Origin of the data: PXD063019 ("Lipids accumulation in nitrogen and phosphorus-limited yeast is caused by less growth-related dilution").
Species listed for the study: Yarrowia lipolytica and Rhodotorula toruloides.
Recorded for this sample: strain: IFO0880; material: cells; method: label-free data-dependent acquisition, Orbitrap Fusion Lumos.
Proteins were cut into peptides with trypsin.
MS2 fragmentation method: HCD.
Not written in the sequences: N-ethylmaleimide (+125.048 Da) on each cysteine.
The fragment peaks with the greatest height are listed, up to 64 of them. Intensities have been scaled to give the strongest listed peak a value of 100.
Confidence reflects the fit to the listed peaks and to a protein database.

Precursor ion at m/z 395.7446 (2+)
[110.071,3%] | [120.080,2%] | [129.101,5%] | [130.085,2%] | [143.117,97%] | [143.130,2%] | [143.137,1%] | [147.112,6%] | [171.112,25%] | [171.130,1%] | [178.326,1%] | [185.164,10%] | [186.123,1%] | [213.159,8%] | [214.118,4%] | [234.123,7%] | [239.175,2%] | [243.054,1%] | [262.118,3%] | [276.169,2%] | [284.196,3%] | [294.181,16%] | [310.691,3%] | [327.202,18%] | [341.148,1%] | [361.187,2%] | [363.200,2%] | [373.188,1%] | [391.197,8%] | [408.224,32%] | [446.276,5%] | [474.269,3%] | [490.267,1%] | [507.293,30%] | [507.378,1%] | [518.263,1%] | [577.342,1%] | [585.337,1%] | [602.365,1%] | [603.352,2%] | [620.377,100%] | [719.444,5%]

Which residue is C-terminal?
K = lysine.

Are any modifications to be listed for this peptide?
Nope.

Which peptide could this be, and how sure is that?
  AVLVNFK | 99%

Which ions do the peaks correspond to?
mz,ion
620.38,y5
143.12,a2
408.22,y3
507.29,y4
171.11,b2
327.20,LVN internal
294.18,y2
185.16,VL-CO internal
391.20,y3-NH3
213.16,VL internal
234.12,NF-CO internal
147.11,y1
719.44,y6
129.10,y1-H2O
214.12,VN internal
310.69,y5++
474.27,LVNF internal
262.12,NF internal
284.20,b3
276.17,y2-H2O
120.08,immonium F
603.35,y5-NH3
361.19,VNF internal
130.09,y1-NH3
186.12,VN-CO internal
490.27,y4-NH3

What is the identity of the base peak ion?
The peak at m/z 620.377 is assigned to y5, which represents the last 5 residues (LVNFK), charge 1+.